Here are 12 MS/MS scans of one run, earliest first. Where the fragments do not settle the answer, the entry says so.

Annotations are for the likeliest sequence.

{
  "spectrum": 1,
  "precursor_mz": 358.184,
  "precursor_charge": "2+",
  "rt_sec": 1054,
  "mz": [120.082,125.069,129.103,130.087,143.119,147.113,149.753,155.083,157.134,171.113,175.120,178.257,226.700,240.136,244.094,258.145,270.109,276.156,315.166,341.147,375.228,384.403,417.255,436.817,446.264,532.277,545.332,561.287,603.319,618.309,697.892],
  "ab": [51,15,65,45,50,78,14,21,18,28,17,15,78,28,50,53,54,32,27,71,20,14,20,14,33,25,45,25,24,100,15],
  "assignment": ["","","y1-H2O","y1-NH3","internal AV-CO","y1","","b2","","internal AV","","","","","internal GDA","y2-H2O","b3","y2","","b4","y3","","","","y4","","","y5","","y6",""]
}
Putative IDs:
- PGDAVEK: 99%

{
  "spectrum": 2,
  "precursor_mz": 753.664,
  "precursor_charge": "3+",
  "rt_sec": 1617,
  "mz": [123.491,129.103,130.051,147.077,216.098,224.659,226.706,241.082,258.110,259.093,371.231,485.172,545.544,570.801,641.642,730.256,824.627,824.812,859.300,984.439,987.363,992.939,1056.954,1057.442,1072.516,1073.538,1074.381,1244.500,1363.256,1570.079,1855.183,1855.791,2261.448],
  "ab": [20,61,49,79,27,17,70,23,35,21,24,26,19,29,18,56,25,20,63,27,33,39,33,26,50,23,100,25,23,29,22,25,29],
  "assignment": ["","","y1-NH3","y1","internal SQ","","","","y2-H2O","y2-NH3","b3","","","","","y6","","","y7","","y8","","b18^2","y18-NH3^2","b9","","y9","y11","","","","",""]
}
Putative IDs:
- KLEKEEEEGISQESSEEEQ with a sodium ion in place of a proton (+21.982 Da); the site is not settled: 40%
- something else: 60%

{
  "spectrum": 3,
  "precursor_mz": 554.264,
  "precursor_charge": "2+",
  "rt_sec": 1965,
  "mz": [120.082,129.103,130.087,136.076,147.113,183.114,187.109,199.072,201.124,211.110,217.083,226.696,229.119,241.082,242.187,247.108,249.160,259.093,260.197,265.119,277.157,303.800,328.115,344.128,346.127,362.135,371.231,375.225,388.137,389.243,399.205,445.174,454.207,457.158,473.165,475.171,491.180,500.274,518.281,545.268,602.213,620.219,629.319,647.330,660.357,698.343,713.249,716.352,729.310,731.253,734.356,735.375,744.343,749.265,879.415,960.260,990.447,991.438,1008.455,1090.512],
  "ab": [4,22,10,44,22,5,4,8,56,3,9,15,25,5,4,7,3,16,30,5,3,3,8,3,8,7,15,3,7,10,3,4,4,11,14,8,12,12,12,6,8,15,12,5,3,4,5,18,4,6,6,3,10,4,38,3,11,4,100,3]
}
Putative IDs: unidentified

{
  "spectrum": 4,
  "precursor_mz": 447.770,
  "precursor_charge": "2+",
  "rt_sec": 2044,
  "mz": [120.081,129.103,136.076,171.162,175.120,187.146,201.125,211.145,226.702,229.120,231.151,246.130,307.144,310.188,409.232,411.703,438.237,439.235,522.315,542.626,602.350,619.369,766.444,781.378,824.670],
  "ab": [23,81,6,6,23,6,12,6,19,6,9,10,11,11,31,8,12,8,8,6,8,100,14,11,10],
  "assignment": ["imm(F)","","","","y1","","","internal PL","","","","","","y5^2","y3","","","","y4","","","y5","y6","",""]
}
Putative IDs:
- KFPLPHR: 99%

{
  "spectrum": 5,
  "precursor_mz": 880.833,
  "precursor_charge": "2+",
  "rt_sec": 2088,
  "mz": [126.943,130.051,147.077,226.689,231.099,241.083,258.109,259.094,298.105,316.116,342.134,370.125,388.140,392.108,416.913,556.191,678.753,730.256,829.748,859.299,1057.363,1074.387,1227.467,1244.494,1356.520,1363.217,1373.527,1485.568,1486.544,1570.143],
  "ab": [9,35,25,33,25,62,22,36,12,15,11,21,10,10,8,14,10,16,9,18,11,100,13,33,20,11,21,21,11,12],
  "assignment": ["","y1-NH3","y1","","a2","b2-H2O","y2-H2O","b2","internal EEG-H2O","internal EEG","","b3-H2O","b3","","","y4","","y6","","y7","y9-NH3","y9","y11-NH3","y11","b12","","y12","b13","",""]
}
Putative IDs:
- EEEEGISQESSEEEQ plus a sodium ion in place of a proton (+21.982 Da), site not determined: 90%

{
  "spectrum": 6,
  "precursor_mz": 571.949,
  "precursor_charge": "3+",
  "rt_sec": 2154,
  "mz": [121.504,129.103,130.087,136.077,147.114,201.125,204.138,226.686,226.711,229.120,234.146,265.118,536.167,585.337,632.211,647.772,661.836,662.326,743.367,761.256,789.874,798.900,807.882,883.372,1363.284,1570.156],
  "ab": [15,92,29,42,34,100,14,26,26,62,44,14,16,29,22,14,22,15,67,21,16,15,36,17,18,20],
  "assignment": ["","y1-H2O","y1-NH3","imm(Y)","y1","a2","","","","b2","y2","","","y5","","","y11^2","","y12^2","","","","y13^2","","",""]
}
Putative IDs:
- VEYSEEELKTHISK plus a sodium ion in place of a proton (+21.982 Da), site not determined: 40%
- something else: 60%

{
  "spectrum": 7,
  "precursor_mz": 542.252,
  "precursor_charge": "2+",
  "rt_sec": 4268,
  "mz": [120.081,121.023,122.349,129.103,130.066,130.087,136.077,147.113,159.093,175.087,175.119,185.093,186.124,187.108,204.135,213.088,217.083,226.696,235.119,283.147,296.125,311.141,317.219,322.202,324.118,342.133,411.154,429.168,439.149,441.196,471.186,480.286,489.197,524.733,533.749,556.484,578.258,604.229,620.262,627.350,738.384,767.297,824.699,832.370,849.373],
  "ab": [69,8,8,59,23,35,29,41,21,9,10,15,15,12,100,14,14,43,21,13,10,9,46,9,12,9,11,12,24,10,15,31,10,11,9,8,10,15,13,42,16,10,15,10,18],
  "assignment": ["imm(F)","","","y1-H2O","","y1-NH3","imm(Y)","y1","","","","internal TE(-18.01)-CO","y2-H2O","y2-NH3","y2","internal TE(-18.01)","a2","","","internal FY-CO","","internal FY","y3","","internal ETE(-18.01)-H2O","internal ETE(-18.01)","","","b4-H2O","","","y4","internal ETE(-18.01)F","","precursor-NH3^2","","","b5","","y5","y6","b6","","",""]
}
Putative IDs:
- DETE(-18.01)FYLGK: 60%
- DET(-18.01)EFYLGK: 15%
- D(-18.01)ETEFYLGK: 10%
- DE(-18.01)TEFYLGK: 5%

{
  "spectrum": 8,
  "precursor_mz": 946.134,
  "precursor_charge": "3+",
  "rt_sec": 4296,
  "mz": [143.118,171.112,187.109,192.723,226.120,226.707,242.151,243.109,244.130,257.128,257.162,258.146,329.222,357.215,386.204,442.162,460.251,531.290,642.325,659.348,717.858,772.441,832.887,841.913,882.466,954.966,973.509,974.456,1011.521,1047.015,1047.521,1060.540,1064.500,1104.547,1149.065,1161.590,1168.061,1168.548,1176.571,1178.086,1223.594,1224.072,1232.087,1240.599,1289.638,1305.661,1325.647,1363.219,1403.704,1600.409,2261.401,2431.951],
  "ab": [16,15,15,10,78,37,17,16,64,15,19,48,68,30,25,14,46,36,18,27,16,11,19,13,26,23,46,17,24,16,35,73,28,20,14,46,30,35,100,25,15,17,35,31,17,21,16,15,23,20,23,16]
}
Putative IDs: no reliable match

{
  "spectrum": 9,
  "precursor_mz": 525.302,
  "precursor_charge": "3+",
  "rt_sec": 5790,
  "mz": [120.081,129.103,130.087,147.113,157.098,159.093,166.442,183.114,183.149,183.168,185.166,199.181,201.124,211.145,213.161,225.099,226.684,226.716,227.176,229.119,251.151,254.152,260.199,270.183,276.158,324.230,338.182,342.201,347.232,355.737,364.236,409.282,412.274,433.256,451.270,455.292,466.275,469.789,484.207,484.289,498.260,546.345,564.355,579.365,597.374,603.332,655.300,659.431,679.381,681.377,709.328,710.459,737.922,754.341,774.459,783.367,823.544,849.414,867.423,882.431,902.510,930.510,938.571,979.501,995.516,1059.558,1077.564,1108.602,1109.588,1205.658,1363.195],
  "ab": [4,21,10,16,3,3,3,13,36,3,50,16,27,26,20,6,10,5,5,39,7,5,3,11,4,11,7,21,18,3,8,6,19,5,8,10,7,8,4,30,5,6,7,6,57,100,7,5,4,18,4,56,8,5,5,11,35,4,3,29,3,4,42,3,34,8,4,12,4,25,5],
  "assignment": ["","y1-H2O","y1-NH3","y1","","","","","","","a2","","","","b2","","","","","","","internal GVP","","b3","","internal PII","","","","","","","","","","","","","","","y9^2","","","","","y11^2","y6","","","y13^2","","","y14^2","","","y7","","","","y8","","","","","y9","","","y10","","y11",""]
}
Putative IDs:
- VLGVPIIVQASQAEK with a sodium ion in place of a proton (+21.982 Da) (unlocalised): 90%

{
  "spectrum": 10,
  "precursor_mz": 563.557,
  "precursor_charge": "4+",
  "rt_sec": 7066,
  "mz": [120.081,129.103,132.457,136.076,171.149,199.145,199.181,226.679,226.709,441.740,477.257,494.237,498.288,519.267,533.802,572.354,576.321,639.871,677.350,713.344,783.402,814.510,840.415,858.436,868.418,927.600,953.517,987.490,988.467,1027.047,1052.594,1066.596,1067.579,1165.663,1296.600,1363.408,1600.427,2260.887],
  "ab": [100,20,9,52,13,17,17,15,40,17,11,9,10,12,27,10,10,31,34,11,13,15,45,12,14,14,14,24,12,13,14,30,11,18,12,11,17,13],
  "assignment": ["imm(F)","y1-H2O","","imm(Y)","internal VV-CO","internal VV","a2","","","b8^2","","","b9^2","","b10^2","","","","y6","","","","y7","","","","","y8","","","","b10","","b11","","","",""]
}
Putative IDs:
- IISS(-18.01)DRDLLAVVFYGTEKDK: 10%
- IIS(-18.01)SDRDLLAVVFYGTEKDK: 10%
- IISSD(-18.01)RDLLAVVFYGTEKDK: 10%
- IISSDRD(-18.01)LLAVVFYGTEKDK: 10%
- something else: 60%

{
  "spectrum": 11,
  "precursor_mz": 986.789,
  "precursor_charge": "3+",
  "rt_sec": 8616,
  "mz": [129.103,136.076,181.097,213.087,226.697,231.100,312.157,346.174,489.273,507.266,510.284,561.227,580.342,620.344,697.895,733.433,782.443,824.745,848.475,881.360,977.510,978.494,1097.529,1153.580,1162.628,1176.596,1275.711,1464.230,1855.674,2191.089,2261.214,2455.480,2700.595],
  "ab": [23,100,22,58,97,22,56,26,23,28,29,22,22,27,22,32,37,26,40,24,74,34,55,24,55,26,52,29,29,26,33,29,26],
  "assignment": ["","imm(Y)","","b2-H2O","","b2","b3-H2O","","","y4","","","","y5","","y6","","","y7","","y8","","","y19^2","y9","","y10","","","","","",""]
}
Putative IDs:
- ETVYC(+57.02)LNDDDETEVLK(+57.02)EDIIQGFR: 40%
- something else: 60%

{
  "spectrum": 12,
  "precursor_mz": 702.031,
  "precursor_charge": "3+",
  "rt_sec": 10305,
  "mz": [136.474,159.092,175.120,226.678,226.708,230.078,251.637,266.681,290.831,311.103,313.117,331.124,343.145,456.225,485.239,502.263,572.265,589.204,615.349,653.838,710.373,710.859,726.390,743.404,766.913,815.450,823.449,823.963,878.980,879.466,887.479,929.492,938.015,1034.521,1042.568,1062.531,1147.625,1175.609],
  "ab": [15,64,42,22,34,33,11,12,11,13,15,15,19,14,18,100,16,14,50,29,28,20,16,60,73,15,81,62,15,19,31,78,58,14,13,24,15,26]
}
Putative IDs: unknown

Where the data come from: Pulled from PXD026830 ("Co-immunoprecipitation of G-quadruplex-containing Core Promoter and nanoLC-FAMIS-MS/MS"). The origin of the sample is Homo sapiens. Sample conditions: strain: HEK293T; material: nuclear extract; extract: pull-down with biotinylated G4-containing core promoter DNA; treatment: vehicle (DMSO). Peptides were produced with trypsin as the protease. Spectra were acquired by HCD fragmentation; the instrument was Orbitrap Exploris 480.